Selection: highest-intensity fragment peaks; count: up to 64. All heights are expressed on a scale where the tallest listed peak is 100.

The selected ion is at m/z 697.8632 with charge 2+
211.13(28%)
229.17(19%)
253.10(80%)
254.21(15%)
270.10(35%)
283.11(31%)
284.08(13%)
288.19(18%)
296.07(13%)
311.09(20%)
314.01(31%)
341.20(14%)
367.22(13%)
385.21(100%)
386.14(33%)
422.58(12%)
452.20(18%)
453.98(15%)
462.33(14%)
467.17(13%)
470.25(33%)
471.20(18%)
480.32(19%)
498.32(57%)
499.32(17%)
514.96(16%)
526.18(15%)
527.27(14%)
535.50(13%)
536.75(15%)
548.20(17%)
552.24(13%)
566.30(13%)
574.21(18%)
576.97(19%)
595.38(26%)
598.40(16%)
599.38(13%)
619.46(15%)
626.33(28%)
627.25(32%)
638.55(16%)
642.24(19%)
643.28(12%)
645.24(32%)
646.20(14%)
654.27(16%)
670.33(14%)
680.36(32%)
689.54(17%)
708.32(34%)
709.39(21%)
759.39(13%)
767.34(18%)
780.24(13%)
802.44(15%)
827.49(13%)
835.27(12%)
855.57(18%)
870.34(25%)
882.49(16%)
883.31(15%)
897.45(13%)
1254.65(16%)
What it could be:
#1 SSLPIPTDAIFYA	95%
PTMs: none | Chemical formula: C66H99N13O20 | Calculated monoisotopic mass: 1393.7129 Da | Error: -0.8 ppm | Cleavages seen: 6 of 12 | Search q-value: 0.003 | Order not shown by the fragments: S1-L3, T7-A9, I10-F11, Y12-A13
Peak annotations: 253.10: y2, 270.10: b3-18, 288.19: b3, 367.22: b4-18, 385.21: b4, 386.14: b4 13C, 480.32: b5-18, 498.32: b5, 499.32: b5 13C, 566.30: y5-18, 595.38: b6, 882.49: b9, 897.45: y8

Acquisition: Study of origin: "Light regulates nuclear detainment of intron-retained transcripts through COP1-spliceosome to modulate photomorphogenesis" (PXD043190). The sample was sourced from Arabidopsis thaliana. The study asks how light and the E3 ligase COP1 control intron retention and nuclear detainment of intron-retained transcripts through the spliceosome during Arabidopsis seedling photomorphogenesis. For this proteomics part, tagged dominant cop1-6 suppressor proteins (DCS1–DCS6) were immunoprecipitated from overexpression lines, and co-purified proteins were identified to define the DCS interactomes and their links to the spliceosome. Sample details: genotype: DCS5 overexpression (YFP tag); treatment: immunoprecipitation bait DCS5 (YFP tag). Proteins were proteolysed with trypsin. MS2 spectra: HCD, acquired on Orbitrap Fusion. Fragment m/z values are accurate only to about 0.5.